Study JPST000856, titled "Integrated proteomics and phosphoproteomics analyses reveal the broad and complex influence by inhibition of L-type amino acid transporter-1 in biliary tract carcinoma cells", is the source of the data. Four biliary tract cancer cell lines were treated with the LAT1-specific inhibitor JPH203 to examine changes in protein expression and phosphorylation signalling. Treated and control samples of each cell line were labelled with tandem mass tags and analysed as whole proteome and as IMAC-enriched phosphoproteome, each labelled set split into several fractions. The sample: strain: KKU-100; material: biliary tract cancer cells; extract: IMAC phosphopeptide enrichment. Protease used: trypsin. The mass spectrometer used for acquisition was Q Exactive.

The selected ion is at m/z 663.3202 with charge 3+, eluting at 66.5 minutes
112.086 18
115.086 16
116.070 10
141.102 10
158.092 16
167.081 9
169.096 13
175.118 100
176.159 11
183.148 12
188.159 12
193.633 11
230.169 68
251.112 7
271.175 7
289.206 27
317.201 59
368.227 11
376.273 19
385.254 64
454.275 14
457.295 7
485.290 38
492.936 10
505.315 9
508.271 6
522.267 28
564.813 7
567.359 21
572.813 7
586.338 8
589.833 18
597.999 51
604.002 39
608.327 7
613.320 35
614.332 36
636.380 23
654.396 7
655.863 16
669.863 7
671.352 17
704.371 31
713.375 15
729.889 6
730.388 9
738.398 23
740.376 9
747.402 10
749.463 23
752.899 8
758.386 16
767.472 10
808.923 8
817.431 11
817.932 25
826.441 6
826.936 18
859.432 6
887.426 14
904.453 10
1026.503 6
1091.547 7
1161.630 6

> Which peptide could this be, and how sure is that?
1. [+229.1629]-SPAEGSERLS[+79.9663]LS[+79.9663]PLR: 99%

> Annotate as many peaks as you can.
y1 175.118; whole tag 230.169; y3 385.254; b1 317.201; b3 485.290; b4 614.332; b10-98^2 613.320; b8^2 522.267; a1 289.206; y5-98 567.359; imm. R-17 112.086; b5 671.352; b6 758.386; y1-17 158.092; y4-98 454.275; b7 887.426; internal-PA 169.096; y3-17 368.227; internal-PA-28 141.102; a6 730.388; b6-18 740.376; a4 586.338; y2-17 271.175; a3 457.295; b11-98^2 669.863; b8-17 1026.503; a7 859.432

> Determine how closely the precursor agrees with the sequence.
From the calculated m/z, 663.3199, an error of +0.4 ppm follows.

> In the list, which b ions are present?
b1, b3, b4, b5, b6, b7 and b8.